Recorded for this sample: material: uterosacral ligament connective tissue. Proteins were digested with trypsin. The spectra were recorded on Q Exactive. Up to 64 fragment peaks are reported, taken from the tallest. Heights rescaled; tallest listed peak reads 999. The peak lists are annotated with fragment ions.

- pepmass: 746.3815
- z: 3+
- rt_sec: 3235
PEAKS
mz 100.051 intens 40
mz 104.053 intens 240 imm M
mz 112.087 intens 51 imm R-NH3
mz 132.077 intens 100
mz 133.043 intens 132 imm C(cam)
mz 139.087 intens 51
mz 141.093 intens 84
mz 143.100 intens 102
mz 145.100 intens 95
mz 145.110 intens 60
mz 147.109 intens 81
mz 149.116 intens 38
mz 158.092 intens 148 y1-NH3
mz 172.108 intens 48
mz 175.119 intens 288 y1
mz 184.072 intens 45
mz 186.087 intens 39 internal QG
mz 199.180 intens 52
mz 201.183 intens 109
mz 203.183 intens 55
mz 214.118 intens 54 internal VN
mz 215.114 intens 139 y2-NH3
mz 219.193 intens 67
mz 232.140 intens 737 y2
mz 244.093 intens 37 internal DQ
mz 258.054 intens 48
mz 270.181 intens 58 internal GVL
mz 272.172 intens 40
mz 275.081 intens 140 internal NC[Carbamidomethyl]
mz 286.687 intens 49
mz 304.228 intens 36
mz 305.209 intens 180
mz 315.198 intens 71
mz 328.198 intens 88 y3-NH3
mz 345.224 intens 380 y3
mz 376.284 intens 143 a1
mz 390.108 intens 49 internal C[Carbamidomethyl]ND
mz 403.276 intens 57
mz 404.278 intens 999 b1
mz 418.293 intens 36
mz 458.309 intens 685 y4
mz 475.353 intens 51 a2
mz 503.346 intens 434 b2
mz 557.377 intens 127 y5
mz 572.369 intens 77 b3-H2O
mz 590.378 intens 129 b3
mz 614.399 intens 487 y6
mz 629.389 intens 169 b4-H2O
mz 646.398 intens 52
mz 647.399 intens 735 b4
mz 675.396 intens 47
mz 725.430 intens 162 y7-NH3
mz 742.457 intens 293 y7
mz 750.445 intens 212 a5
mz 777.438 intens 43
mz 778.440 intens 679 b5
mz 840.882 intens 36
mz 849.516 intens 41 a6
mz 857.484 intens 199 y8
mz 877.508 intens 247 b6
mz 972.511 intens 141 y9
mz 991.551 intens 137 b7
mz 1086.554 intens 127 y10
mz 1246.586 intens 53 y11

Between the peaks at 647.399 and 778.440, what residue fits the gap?
Difference 131.041, in line with methionine (M) (residue mass 131.040).

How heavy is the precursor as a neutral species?
2236.123 Da = 3 × (m/z − 1.00728).

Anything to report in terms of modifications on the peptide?
Yes, this peptide carries an iTRAQ 8-plex tag on the N-terminus and carbamidomethylation on C8.

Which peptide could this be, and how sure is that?
[iTRAQ8plex]-VVSGMVNC[Carbamidomethyl]NDDQGVLLGR (confidence 99%)

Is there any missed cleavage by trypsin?
None present.

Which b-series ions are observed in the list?
b1, b2, b3, b4, b5, b6 and b7.